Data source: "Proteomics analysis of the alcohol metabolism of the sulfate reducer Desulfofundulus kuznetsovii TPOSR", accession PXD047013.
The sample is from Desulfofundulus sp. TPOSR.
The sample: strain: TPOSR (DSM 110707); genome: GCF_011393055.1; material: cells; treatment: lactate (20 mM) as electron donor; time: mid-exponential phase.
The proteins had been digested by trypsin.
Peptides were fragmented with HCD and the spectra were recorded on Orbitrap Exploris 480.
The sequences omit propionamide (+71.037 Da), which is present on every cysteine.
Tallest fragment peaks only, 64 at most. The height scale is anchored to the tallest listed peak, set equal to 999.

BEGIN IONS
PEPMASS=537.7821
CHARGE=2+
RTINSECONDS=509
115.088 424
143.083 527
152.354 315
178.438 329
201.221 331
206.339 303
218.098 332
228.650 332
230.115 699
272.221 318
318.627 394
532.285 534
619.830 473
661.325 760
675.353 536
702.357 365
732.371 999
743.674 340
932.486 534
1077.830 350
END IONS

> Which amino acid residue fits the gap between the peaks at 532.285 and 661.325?
Peak-to-peak difference 129.040; matches glutamate (E), residue mass 129.043.

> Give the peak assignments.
{"y5": 532.285, "y6": 661.325, "y7": 732.371, "y9": 932.486, "b2": 143.083, "b3": 230.115, "a2": 115.088}

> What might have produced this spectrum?
AASLAEDGGRK - 99%

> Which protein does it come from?
Methyl-accepting chemotaxis protein (SAMN02745219_00167, A0A1M6AJZ8, Desulfofundulus thermosubterraneus), residues 84 to 94.

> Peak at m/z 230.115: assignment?
m/z 230.115 is labelled b3, which refers to the first 3 residues (AAS), charge 1+.

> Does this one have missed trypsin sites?
1 missed: after R10.